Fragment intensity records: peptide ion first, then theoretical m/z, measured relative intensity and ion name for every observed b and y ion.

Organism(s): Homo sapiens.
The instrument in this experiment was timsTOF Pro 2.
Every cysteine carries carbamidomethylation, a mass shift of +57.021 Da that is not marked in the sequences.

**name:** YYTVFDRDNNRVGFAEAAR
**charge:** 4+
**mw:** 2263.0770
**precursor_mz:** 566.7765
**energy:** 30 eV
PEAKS
327.134 37% = b2; 428.182 84% = b3; 446.236 69% = y4; 517.273 61% = y5; 545.791 38% = y10(2+);
602.813 66% = y11(2+); 664.341 47% = y6; 721.363 44% = y7; 820.431 68% = y8; 869.424 100% = y15(2+)

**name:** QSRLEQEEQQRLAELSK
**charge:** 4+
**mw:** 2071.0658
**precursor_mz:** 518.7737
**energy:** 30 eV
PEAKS
234.145 62% = y2; 476.271 5% = y4; 485.283 32% = b4; 536.809 62% = y9(2+); 601.330 100% = y10(2+);
614.326 87% = b5; 660.393 20% = y6; 665.852 83% = y11(2+); 729.881 71% = y12(2+); 794.402 5% = y13(2+);
816.494 30% = y7; 863.429 45% = b14(2+); 871.427 34% = b7; 919.971 47% = b15(2+); 1000.469 22% = b8;
1072.611 20% = y9; 1128.528 28% = b9; 1201.654 16% = y10; 1256.587 33% = b10

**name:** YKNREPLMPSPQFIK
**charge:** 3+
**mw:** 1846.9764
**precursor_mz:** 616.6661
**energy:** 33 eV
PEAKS
394.706 34% = b6(2+); 407.265 34% = y3; 408.734 57% = y7(2+); 451.248 40% = b7(2+); 474.255 44% = y8(2+);
516.768 52% = b8(2+); 562.310 61% = b4; 608.811 57% = b10(2+); 632.377 27% = y5; 691.352 32% = b5;
719.409 41% = y6; 721.366 38% = b12(2+); 778.916 18% = y13(2+); 816.461 100% = y7; 842.964 25% = y14(2+);
901.489 22% = b7; 947.502 19% = y8; 1032.530 33% = b8

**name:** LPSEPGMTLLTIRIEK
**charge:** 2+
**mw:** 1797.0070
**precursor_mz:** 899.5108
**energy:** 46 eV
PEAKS
298.176 100% = b3; 389.239 68% = y3; 427.219 74% = b4; 524.271 57% = b5; 581.293 48% = b6;
759.472 8% = y6; 813.381 59% = b8; 872.556 50% = y7; 926.465 78% = b9; 985.640 47% = y8;
1371.803 9% = y12